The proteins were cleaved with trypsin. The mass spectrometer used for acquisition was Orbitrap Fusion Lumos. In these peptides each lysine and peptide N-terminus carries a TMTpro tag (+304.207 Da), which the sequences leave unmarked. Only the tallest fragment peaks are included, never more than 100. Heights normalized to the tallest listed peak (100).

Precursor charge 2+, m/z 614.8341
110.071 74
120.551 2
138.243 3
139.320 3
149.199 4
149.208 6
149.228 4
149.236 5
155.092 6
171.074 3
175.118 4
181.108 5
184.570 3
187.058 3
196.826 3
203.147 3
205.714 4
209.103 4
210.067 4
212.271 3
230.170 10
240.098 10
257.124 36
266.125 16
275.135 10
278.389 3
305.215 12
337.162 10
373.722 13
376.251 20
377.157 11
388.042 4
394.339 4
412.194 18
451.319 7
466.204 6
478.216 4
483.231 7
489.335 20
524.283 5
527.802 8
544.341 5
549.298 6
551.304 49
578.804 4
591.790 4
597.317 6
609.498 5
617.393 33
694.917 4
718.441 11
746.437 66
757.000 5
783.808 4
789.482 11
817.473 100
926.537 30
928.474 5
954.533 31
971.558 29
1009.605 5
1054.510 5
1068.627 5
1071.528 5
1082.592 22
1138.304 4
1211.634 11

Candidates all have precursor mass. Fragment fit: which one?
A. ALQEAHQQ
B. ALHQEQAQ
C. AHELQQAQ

Candidate A: ALQEAHQQ.

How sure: confident, 99%
Peak annotations:
| m/z | ion |
|---|---|
| 110.07 | imm. H |
| 181.11 | AH-CO internal |
| 209.10 | AH internal |
| 257.12 | y2-H2O |
| 266.13 | HQ internal |
| 275.14 | y2 |
| 305.22 | tag ion |
| 337.16 | AHQ internal |
| 376.25 | b1 |
| 412.19 | y3 |
| 466.20 | y4-NH3 |
| 483.23 | y4 |
| 489.34 | b2 |
| 617.39 | b3 |
| 718.44 | a4 |
| 746.44 | b4 |
| 789.48 | a5 |
| 817.47 | b5 |
| 926.54 | a6 |
| 954.53 | b6 |
| 1082.59 | b7 |